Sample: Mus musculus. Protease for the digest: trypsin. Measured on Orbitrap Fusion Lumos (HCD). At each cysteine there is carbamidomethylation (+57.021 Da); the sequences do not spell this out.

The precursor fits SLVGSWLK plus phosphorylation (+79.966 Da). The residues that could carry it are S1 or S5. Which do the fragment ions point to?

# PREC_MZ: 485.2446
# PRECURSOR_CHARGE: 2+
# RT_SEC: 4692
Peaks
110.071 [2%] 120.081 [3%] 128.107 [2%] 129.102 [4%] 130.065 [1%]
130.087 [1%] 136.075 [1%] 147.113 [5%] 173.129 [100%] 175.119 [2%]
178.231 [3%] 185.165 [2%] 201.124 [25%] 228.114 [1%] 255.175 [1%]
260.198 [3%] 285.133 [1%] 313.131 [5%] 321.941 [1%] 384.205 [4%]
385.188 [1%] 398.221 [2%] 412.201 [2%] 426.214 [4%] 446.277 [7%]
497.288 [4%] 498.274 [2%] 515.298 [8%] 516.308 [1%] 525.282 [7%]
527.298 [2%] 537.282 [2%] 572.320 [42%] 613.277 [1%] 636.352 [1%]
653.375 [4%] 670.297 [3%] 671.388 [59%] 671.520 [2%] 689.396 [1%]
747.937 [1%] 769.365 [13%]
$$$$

Checked against b2 at 201.124, y5 at 670.297 and y6 at 769.365: S5 fits, no fit for S1. It is on S5, making the peptide SLVGS[+79.9663]WLK.

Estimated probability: 0.99
Identified fragments: {"y1": 147.113, "y2": 260.198, "y3": 446.277, "y4": 613.277, "y5": 670.297, "y6": 769.365, "y6++": 385.188, "b2": 201.124, "y1-H2O": 129.102, "y1-NH3": 130.087, "y4-H3PO4": 515.298, "y5-H3PO4": 572.320, "y6-H3PO4": 671.388, "a2": 173.129}